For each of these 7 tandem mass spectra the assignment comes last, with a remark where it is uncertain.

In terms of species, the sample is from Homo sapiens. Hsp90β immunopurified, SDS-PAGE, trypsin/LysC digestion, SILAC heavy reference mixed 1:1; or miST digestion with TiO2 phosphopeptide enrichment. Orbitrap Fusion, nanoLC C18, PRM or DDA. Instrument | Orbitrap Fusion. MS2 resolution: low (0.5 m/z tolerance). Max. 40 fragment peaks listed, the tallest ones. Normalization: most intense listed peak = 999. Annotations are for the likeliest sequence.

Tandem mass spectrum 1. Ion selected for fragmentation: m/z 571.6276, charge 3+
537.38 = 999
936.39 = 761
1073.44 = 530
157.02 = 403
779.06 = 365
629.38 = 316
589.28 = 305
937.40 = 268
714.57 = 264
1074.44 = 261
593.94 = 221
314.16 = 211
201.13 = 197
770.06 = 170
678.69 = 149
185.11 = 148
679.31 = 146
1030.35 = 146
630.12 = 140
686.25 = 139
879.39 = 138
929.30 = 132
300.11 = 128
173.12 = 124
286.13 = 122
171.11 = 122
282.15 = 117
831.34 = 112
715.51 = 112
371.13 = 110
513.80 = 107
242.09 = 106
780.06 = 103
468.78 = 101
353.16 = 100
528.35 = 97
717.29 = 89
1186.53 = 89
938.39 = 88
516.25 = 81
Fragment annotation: 185.11 [y1]; 314.16 [y2]; 686.25 [y5]; 879.39 [y7]; 936.39 [y8]; 468.78 [y8^2]; 1073.44 [y9]; 537.38 [y9^2]; 1186.53 [y10]; 593.94 [y10^2]; 629.38 [y11^2]; 678.69 [y12^2]; 714.57 [y13^2]; 779.06 [y14^2]; 157.02 [b2]; 286.13 [b3]; 528.35 [y9-H2O^2]; 770.06 [y14-H2O^2]; 937.40 [y8 iso1]; 1074.44 [y9 iso1]
Suggested sequence: GVEAVAIHGGK(+8.01)DQEER(+10.01) - almost certain
Modified residues: a heavy SILAC label on K11 and a heavy SILAC label on R16
Molecular formula: C58[13C]12H115N17[15N]6O26
Explained intensity: 69%
Bond coverage: 11 of 15
Taxon: Homo sapiens
Neutral mass: 1711.861 Da

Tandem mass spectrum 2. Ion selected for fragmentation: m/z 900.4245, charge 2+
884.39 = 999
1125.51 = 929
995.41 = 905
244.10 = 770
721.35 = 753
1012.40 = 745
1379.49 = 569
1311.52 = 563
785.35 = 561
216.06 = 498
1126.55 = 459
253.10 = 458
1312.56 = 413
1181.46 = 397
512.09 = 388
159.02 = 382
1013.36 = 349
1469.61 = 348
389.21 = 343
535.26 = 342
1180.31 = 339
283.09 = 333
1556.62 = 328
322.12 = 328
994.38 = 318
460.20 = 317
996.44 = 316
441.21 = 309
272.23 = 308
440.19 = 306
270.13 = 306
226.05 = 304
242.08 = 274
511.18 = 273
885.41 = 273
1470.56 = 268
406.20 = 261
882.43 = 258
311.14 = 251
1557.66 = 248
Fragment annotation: 270.13 [y2]; 406.20 [y3]; 535.26 [y4]; 721.35 [y6]; 884.39 [y7]; 1012.40 [y8]; 1125.51 [y9]; 1311.52 [y10]; 1469.61 [y12]; 1556.62 [y13]; 244.10 [b2]; 253.10 [y2-NH3]; 389.21 [y3-NH3]; 226.05 [b2-H2O]; 216.06 [a2]; 159.02 [imm W]; 885.41 [y7 iso1]; 1013.36 [y8 iso1]; 1126.55 [y9 iso1]; 1312.56 [y10 iso1]; 1470.56 [y12 iso1]; 1557.66 [y13 iso1]
Suggested sequence: NESGTWIQYGEEK(+8.01)DK(+8.01) - almost certain
Modified residues: a heavy SILAC label on K13 and a heavy SILAC label on K15
Molecular formula: C65[13C]12H114N16[15N]4O29
Explained intensity: 60%
Bond coverage: 10 of 14
Taxon: Homo sapiens
Neutral mass: 1798.834 Da

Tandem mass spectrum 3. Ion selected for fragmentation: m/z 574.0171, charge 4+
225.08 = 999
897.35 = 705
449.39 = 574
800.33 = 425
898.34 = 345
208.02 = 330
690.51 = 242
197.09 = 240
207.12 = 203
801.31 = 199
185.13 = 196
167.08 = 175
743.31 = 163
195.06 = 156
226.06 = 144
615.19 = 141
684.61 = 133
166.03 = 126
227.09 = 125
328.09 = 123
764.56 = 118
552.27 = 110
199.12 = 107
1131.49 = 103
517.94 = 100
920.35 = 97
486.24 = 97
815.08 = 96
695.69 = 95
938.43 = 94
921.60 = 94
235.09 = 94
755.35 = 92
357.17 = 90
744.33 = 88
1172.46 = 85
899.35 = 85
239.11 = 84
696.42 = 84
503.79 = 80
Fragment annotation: 185.13 [y1]; 357.17 [y3]; 486.24 [y4]; 615.19 [y5]; 743.31 [y7]; 800.33 [y8]; 897.35 [y9]; 449.39 [y9^2]; 1131.49 [y11]; 695.69 [y14^2]; 764.56 [y15^2]; 815.08 [y16^2]; 225.08 [b2]; 552.27 [b5]; 167.08 [y1-H2O]; 755.35 [y15-H2O^2]; 207.12 [b2-H2O]; 197.09 [a2]; 517.94 [y10^2 or b15^3]; 744.33 [y7 iso1]; 801.31 [y8 iso1]; 898.34 [y9 iso1]
Suggested sequence: SHPETLTHTASPHPGGAEEGDR(+10.01) - almost certain
Modified residues: a heavy SILAC label on R22
Molecular formula: C88[13C]6H143N27[15N]4O36
Explained intensity: 70%
Bond coverage: 13 of 21
Taxon: Homo sapiens
Neutral mass: 2292.039 Da

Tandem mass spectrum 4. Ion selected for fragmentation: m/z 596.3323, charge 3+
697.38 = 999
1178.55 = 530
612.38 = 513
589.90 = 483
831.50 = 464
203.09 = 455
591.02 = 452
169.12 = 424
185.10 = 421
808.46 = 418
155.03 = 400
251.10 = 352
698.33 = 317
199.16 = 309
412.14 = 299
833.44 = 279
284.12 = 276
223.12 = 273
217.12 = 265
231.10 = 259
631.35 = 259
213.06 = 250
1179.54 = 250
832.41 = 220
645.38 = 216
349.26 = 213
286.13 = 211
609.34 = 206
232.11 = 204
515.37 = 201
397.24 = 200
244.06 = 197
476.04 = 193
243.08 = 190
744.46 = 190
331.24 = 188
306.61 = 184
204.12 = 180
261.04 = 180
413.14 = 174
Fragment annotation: nothing assigned
Suggested sequence: unknown
Neutral mass: 1785.975 Da

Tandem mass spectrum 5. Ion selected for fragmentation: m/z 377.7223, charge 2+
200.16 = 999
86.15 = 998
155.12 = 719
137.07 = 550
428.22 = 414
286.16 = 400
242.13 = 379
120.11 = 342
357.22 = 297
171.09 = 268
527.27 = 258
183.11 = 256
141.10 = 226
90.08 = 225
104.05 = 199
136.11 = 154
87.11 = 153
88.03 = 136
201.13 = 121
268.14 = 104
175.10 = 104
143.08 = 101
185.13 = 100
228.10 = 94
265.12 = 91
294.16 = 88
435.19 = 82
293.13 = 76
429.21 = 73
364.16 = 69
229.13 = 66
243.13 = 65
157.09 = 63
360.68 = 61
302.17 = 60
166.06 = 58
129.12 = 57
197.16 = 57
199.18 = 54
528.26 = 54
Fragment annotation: 155.12 [y1]; 286.16 [y2]; 357.22 [y3]; 428.22 [y4]; 527.27 [y5]; 228.10 [b2]; 137.07 [y1-H2O]; 268.14 [y2-H2O]; 200.16 [a2]; 86.15 [imm L/I]; 104.05 [imm M]; 429.21 [y4 iso1]; 528.26 [y5 iso1]
Suggested sequence: NIVAAMK(+8.01) - almost certain
Modified residues: a heavy SILAC label on K7
Molecular formula: C26[13C]6H59N7[15N]2O9S
Explained intensity: 59%
Bond coverage: 5 of 6
Taxon: Homo sapiens
Neutral mass: 753.430 Da

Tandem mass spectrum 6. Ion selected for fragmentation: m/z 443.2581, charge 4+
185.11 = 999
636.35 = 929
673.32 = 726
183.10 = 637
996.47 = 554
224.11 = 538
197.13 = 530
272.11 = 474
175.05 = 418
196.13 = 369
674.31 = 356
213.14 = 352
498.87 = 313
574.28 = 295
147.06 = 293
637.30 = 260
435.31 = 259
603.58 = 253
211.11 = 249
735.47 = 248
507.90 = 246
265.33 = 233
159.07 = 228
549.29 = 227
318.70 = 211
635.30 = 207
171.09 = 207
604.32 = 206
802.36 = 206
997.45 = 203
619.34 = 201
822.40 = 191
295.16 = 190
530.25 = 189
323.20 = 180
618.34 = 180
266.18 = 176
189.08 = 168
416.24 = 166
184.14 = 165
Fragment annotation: 185.11 [y1]; 435.31 [y3]; 549.29 [y4]; 636.35 [y5]; 318.70 [y5^2]; 735.47 [y6]; 822.40 [y7]; 996.47 [y9]; 498.87 [y9^2]; 604.32 [y11^2]; 171.09 [b3^2]; 618.34 [y5-H2O]; 619.34 [y5-NH3]; 224.11 [b2-H2O]; 323.20 [b3-H2O]; 637.30 [y5 iso1]; 997.45 [y9 iso1]
Suggested sequence: QLVSK(+8.01)PLSSSVSNNK(+8.01)R(+10.01) - almost certain
Modified residues: a heavy SILAC label on K5, a heavy SILAC label on K15 and a heavy SILAC label on R16
Molecular formula: C55[13C]18H130N16[15N]8O25
Explained intensity: 45%
Bond coverage: 9 of 15
Taxon: Homo sapiens
Neutral mass: 1769.003 Da

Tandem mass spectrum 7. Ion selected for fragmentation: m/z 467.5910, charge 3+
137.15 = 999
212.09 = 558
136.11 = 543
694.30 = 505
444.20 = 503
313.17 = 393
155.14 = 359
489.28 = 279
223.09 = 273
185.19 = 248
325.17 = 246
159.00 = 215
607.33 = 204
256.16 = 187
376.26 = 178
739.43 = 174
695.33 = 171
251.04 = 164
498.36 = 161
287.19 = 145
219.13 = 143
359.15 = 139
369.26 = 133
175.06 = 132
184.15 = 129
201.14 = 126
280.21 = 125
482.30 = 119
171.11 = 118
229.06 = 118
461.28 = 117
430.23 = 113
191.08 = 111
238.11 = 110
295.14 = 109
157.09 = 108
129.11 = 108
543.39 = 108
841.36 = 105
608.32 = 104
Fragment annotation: 155.14 [y1]; 256.16 [y2]; 313.17 [y3]; 157.09 [y3^2]; 444.20 [y4]; 607.33 [y5]; 694.30 [y6]; 841.36 [y7]; 137.15 [y1-H2O]; 238.11 [y2-H2O]; 295.14 [y3-H2O]; 219.13 [b2-NH3]; 430.23 [b4-NH3]; 136.11 [imm Y]; 608.32 [y5 iso1]; 695.33 [y6 iso1]
Suggested sequence: VK(+8.01)PNIFSYMGTK(+8.01) - almost certain
Modified residues: a heavy SILAC label on K2 and a heavy SILAC label on K12
Molecular formula: C52[13C]12H101N11[15N]4O17S
Explained intensity: 52%
Bond coverage: 7 of 11
Taxon: Homo sapiens
Neutral mass: 1399.751 Da